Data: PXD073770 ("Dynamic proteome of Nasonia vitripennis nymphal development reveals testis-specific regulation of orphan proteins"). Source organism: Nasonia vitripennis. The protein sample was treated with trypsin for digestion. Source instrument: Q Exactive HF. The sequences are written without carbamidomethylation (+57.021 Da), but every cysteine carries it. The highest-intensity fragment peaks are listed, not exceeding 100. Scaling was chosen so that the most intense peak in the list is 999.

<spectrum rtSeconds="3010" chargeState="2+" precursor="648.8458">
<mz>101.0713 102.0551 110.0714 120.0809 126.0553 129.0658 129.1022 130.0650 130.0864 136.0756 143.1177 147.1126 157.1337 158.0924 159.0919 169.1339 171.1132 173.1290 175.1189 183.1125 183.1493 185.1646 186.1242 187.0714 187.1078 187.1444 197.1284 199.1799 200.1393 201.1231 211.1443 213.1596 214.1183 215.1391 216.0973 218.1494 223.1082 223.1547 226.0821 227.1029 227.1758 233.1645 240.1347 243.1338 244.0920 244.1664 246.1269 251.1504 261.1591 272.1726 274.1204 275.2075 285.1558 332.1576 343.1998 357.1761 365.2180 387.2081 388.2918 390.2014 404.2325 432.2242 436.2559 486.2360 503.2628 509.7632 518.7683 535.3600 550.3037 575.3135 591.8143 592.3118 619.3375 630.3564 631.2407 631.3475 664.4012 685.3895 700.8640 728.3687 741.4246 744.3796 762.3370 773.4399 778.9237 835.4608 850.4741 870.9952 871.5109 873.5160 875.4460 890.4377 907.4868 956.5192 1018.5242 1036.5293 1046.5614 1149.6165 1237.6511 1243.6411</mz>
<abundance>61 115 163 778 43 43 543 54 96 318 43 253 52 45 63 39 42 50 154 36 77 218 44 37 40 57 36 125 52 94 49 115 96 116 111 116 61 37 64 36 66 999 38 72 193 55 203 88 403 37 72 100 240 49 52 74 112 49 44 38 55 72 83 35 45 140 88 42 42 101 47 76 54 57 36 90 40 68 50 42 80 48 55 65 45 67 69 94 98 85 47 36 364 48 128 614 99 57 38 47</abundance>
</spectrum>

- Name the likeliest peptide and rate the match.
  FLEGGEEFLKK, 99%

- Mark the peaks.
  147.1126: y1 +K, 275.2075: y2 +K, 388.2918: y3 +L, 535.3600: y4 +F, 664.4012: y5 +E, 850.4741: y7 +GE, 907.4868: y8 +G, 1036.5293: y9 +E, 518.7683: y9++, 1149.6165: y10 +L, 575.3135: y10++, 261.1591: b2 +FL, 390.2014: b3 +E, 762.3370: b7, 129.1022: y1-H2O, 130.0864: y1-NH3, 1018.5242: y9-H2O, 509.7632: y9-H2O++, 486.2360: b5-H2O, 233.1645: a2, 187.0714: int EG, 215.1391: int LE-CO, 226.0821: int EGG-H2O, 243.1338: int LE, 244.0920: int EGG, 357.1761: int LEGG, 102.0551: immonium E, 120.0809: immonium F

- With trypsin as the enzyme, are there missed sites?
  Cleavage did not occur after K10; the total is 1.